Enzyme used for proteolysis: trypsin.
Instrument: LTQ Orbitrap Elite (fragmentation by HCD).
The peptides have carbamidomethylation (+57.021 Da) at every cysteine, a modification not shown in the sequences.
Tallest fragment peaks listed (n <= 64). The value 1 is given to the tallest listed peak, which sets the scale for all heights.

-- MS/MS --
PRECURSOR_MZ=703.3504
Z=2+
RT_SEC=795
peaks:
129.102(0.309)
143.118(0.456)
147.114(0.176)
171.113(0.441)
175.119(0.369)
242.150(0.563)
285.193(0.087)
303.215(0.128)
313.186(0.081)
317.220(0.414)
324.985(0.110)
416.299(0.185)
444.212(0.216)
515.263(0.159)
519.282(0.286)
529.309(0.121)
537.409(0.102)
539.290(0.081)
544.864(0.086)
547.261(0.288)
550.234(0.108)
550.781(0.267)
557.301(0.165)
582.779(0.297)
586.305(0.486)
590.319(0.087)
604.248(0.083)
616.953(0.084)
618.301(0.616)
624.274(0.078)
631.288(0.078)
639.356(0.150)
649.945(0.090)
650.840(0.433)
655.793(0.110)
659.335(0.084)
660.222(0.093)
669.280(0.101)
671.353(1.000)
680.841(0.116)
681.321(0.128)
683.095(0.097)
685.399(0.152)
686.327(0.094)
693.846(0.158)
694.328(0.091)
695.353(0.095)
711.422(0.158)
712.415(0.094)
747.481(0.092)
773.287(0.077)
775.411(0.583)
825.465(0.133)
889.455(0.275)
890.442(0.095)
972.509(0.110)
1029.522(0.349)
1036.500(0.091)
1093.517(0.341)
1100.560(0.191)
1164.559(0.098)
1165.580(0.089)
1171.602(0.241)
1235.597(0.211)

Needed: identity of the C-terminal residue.
It is arginine (R).

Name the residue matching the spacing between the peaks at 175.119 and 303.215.
The step is 128.096; lysine (K) has residue mass 128.095 and matches it.

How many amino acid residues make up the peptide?
Peptide length = 13 residues.

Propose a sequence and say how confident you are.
{"AVAAGM[Oxidation]NPM[Oxidation]DLKR": "99%"}

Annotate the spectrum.
175.119 y1, 303.215 y2, 416.299 y3, 775.411 y6, 889.455 y7, 1036.500 y8, 1093.517 y9, 547.261 y9++, 1164.559 y10, 582.779 y10++, 1235.597 y11, 618.301 y11++, 171.113 b2, 242.150 b3, 313.186 b4, 631.288 b7, 825.465 y7-CH4SO, 1029.522 y9-CH4SO, 515.263 y9-CH4SO++, 1100.560 y10-CH4SO, 550.781 y10-CH4SO++, 143.118 a2, 285.193 a4, 671.353 p-CH4SO++

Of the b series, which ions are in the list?
b2, b3, b4 and b7.